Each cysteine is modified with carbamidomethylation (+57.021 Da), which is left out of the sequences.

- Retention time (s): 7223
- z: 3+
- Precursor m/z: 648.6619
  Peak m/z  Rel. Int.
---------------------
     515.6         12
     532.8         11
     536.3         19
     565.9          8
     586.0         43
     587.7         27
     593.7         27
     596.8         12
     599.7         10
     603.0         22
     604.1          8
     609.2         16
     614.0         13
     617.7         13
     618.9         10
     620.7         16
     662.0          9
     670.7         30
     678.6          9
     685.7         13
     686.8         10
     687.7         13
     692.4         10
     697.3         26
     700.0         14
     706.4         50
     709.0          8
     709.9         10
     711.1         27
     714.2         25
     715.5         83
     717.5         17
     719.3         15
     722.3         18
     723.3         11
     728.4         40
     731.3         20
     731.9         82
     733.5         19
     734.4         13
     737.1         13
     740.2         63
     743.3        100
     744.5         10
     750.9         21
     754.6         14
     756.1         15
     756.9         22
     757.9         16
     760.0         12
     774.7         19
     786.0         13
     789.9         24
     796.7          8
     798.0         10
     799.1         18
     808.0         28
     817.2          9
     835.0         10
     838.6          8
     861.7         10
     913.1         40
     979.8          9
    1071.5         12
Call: DALTHAVEAYVSTAANPIT (99%)
Modifications: none
Formula: C85H134N22O30
Share of listed intensity explained: 23%
Backbone bonds with an ion: 7 of 18
Protein: Alcohol dehydrogenase 4 (adh4, Q09669)
Protein's organism: Schizosaccharomyces pombe
Neutral mass: 1942.964 Da
Residues the ladder does not order: D1-A6, V7-Y10, S12-A14, P17-I18
Peak identities:
536.3	b10²⁺
586.0	b11²⁺
609.2	b6
706.4	b14-H2O²⁺
715.5	b14²⁺
750.9	b15²⁺
808.0	b16²⁺
913.1	b18²⁺
1071.5	b10

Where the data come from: The sample comes from Schizosaccharomyces pombe OY26. The sample: strain: oy26; material: whole cell lysate; extract: in-gel digest with AspN. Cleavage enzyme: Asp-N. Spectra were acquired by CID fragmentation; the instrument was LTQ Orbitrap Elite. Expect fragment mass errors of up to 0.5 m/z.